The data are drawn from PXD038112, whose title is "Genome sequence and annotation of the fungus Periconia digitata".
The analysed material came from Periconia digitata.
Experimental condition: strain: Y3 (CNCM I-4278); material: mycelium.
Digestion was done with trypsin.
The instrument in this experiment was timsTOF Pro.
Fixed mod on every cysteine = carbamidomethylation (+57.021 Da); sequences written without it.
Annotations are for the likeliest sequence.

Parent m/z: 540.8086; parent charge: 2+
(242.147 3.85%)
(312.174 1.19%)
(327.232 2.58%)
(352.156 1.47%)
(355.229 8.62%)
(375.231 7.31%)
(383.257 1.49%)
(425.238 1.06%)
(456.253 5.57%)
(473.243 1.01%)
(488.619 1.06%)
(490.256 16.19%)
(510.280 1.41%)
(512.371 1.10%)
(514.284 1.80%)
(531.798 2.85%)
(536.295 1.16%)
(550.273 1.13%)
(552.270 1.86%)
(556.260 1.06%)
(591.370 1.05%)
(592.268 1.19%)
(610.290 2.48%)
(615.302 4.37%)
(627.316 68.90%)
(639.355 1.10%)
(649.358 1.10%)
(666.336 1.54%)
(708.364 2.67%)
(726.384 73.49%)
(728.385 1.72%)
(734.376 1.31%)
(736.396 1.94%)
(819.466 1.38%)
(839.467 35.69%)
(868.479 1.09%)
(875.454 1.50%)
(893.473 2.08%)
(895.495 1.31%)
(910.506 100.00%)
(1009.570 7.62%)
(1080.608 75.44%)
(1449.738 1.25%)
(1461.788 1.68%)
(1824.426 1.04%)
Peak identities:
y3: 375.231
y4: 490.256
y5: 627.316
y6: 726.384
y7: 839.467
y8: 910.506
y9: 1009.570
b3: 242.147
b4: 355.229
b8: 819.466
y5-17: 610.290
y6-18: 708.364
y8-17: 893.473
precursor-18^2: 531.798
precursor: 1080.608
internal VHD: 352.156
Suggested sequence: AVALVHDLSR
Confidence in the match: 0.99
Mods: none; Molecular formula: C47H81N15O14; Calculated monoisotopic mass: 1079.6087 Da; Intensity explained: 90%; Species: Periconia digitata; Residues the ladder does not order: S9-R10